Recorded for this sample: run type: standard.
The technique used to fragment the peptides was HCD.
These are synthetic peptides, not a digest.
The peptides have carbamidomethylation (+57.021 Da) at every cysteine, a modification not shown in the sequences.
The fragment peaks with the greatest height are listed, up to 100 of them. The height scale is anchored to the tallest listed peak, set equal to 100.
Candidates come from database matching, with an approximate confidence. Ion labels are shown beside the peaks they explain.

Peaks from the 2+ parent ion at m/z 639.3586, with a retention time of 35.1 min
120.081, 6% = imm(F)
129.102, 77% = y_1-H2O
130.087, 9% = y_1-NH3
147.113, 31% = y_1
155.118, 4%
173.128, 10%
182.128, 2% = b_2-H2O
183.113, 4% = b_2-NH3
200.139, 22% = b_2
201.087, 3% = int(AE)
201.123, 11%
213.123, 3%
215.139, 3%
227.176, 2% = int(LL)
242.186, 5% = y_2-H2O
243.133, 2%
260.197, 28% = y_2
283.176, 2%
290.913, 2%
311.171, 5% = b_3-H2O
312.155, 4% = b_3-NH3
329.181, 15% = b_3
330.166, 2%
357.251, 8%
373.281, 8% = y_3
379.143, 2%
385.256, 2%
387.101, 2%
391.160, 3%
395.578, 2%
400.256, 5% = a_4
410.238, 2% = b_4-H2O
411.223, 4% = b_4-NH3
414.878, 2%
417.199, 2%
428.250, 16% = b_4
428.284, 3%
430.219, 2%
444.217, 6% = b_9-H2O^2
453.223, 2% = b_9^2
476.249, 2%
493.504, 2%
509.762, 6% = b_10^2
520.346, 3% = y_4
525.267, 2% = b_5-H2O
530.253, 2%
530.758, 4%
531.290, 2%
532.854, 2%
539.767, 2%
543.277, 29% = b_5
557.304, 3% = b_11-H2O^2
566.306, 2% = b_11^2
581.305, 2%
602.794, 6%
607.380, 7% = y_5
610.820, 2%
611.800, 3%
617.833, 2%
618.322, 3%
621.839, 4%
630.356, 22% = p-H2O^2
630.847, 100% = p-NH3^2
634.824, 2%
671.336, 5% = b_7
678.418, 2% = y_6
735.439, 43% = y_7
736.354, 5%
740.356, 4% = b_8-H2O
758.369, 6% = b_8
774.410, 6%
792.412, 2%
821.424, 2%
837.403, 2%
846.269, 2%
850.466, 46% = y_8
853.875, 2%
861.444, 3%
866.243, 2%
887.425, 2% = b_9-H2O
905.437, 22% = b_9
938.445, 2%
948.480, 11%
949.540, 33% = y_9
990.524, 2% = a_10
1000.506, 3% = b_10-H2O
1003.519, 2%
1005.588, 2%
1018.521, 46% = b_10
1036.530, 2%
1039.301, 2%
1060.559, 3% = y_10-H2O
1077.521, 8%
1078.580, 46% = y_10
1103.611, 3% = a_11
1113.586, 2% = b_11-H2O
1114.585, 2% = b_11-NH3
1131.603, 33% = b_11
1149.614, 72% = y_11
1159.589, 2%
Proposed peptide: KAEVDGASFLLK (0.99)
Molecular formula: C58H96N14O18; Calculated monoisotopic mass: 1276.7027 Da; Precursor mass error: -0.0 ppm; Neutral mass: 1276.703 Da